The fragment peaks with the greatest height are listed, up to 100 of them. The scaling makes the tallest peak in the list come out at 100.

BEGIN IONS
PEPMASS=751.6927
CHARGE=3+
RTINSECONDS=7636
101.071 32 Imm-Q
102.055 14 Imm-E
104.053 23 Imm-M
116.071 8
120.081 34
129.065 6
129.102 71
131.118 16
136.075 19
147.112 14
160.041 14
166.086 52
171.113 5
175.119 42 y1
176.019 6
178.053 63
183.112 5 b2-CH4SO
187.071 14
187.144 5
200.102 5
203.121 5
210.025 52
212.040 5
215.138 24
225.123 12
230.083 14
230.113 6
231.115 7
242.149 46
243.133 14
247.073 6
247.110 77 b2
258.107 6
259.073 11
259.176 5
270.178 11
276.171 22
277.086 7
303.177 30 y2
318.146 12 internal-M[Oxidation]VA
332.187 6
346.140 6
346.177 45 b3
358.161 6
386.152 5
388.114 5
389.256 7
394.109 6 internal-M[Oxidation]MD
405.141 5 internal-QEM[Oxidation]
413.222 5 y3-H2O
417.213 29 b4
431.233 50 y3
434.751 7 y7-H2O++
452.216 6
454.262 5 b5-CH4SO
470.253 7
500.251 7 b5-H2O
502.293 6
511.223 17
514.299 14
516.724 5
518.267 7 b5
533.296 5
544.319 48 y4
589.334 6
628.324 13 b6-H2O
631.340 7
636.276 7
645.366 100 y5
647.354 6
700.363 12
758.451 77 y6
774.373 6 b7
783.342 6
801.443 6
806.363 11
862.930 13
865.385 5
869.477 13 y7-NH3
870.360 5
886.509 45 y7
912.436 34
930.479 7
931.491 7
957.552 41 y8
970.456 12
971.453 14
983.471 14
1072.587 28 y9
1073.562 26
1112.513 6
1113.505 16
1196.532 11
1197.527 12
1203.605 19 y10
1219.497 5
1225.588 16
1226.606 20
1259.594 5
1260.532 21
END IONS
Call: VM[Oxidation]VATQQEM[Oxidation]MDAQLTLQQR, high, 90%; or VM[Oxidation]VATQQEMM[Oxidation]DAQLTLQQR, very low, 5%
PTMs: oxidation on M2 and oxidation on M9; Calculated mass: 2252.0599 Da; Precursor error: -1.6 ppm; Backbone bonds with an ion: 15 of 18; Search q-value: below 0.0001; Protein: NADH dehydrogenase [ubiquinone] 1 beta subcomplex subunit 7 (Ndufb7, Q9CR61); Residues: 38-56; Organism: Mus musculus; Precursor neutral mass: 2252.056 Da

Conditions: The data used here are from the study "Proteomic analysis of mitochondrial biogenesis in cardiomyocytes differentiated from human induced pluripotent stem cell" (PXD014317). Organisms in this study: Homo sapiens and Mus musculus. The study asks which mitochondrial pathways and regulators change during differentiation and maturation of cardiomyocytes derived from human induced pluripotent stem cells. Mitochondria-enriched protein extracts from cardiomyocytes made from cardiac-fibroblast- or dermal-fibroblast-derived iPSC lines were profiled at several differentiation days (about 12 to 115), and neonatal and adult mouse hearts were profiled for comparison. Conditions of this sample: material: heart; time: adult (90 days); extract: mitochondria-enriched protein extract. enzyme=trypsin. Measurements were performed with Q Exactive as the instrument.